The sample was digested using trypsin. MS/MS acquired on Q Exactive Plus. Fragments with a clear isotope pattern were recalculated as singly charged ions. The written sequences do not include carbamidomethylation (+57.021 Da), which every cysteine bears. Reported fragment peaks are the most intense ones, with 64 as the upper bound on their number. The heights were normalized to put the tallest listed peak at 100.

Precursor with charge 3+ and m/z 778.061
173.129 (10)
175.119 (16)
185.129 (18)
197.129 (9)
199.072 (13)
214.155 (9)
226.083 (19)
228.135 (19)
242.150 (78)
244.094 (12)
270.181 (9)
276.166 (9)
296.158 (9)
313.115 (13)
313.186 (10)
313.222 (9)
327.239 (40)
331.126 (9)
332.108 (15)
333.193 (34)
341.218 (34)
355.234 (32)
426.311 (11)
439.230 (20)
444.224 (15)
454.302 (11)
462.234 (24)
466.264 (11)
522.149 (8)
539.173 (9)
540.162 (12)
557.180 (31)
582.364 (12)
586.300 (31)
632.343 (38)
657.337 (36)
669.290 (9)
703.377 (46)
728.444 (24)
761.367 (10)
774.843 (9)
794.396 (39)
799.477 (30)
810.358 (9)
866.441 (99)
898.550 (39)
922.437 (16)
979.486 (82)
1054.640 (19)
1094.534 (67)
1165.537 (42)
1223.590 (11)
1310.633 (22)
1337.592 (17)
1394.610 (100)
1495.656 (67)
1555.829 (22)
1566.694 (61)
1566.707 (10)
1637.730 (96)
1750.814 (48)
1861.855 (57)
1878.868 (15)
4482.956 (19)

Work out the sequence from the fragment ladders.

Precursor: m/z 778.061; charge: 3+; neutral mass: 2331.161 Da.

y series, reading in from the C-terminus, initial value water plus a proton (19.018):
y1 175.119: +156.101 = R
y2 276.166: +101.047 = T
y3 439.230: +163.064 = Y
y4 586.300: +147.070 = F
y5 657.337: +71.037 = A
y6 794.396: +137.059 = H
y8 979.486: +185.090 = tentatively A + N, or G + Q, order unknown
y10 1165.537: +186.051 = tentatively A + D, or E + G, order unknown
y12 1337.592: +172.055 = tentatively D + G, order unknown
y13 1394.610: +57.018 = G
y14 1495.656: +101.046 = T
y15 1566.694: +71.038 = A
y16 1637.730: +71.036 = A
y17 1750.814: +113.084 = L/I
y18 1878.868: +128.054 = Q
Mass difference, last y ion to MH+: 453.30 = an unread stretch

b ladder, read from the N-terminal end, beginning with a proton (1.007):
b2 185.129: +184.122 = tentatively A + L/I, order unknown
b3 242.150: +57.021 = G
b4 355.234: +113.084 = L/I
b5 454.302: +99.068 = V
b6 582.364: +128.062 = Q

Partial sequence: [184.122 Da]GLVQLAATG[172.055 Da][186.051 Da][185.090 Da]HAFYTR. Each L may be isoleucine.

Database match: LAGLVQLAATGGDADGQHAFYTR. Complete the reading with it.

The gap of 184.122 is LA, calculated 184.121.
The gap of 172.055 is GD, calculated 172.048.
The gap of 186.051 is AD, calculated 186.064.
The gap of 185.090 is GQ, calculated 185.080.
The whole peptide comes to 2331.161 Da, against 2331.161 measured.

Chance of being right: 99%
Annotation: 175.119 (y1); 185.129 (b2); 214.155 (a3); 228.135 (int VQ); 242.150 (b3); 244.094 (int GDA); 270.181 (int GLV); 276.166 (y2); 313.186 (int QLA); 327.239 (a4); 331.126 (int TGGD); 341.218 (int LVQ); 355.234 (b4); 426.311 (a5); 439.230 (y3); 454.302 (b5); 582.364 (b6); 586.300 (y4); 657.337 (y5); 669.290 (y12^2); 774.843 (y15-H2O^2); 794.396 (y6); 810.358 (y16-H2O^2); 979.486 (y8); 1165.537 (y10); 1337.592 (y12); 1394.610 (y13); 1495.656 (y14); 1566.694 (y15); 1637.730 (y16); 1750.814 (y17); 1861.855 (y18-NH3); 1878.868 (y18)